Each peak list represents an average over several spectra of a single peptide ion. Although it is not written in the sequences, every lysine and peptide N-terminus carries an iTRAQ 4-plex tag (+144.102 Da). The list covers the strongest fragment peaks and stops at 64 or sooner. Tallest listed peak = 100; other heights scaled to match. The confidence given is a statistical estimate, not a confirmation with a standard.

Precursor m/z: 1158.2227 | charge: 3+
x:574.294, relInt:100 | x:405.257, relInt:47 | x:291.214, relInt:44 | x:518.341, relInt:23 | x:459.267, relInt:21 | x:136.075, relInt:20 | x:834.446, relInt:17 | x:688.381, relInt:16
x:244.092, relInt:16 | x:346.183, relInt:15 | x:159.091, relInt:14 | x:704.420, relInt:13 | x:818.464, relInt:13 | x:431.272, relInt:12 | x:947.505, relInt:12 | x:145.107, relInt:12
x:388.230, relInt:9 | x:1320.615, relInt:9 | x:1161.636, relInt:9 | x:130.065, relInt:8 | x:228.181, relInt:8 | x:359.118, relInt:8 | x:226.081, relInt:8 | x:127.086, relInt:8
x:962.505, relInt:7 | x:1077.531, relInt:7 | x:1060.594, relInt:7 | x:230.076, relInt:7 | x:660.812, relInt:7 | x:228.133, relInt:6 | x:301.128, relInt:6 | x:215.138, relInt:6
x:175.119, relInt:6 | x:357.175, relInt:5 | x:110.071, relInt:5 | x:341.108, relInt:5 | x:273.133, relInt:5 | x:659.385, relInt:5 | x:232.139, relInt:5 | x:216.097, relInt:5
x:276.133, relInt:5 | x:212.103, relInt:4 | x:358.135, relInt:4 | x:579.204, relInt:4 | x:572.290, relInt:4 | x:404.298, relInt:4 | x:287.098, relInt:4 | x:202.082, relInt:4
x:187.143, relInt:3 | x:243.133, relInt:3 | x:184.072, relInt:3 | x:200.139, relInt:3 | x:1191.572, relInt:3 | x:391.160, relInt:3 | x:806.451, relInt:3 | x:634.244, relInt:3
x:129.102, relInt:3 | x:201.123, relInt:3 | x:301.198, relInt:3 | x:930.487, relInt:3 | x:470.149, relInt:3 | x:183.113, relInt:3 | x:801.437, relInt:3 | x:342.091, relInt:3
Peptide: SNIDIFQDNEIYGDNENWTLENWINK [almost certain, 99%]
Chemical formula: C149[13C]6H226N38[15N]2O51; Calculated mass: 3471.6463 Da; Backbone bonds with an ion: 17 of 25; Order not fixed by the main ion series: I5-F6, I11-W18
Peak annotations: {"Y immonium": 136.075, "intact tag": 145.107, "W immonium": 159.091, "internal-TL-CO": 187.143, "internal-NI-CO": 200.139, "internal-DN-CO": 202.082, "internal-TL": 215.138, "internal-QD-CO": 216.097, "internal-NI": 228.133, "internal-DN": 230.076, "b1": 232.139, "internal-EI": 243.133, "internal-QD": 244.092, "internal-NW-CO": 273.133, "internal-FQ": 276.133, "internal-GDN": 287.098, "y1": 291.214, "internal-NW": 301.128, "internal-DNE-H2O": 341.108, "b2": 346.183, "internal-NEI": 357.175, "internal-QDN": 358.135, "internal-DNE": 359.118, "y2-NH3": 388.230, "internal-FQD": 391.160, "y2": 405.257, "a3": 431.272, "b3": 459.267, "y3": 518.341, "b4": 574.294, "y4": 704.420, "y5-NH3": 801.437, "a6": 806.451, "y5": 818.464, "b6": 834.446, "y6-NH3": 930.487, "y6": 947.505, "b7": 962.505, "y7": 1060.594, "b8": 1077.531, "y8": 1161.636, "b9": 1191.572, "b10": 1320.615}

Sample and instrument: The origin of the sample is Plasmodium falciparum. MS2 fragmentation method: HCD.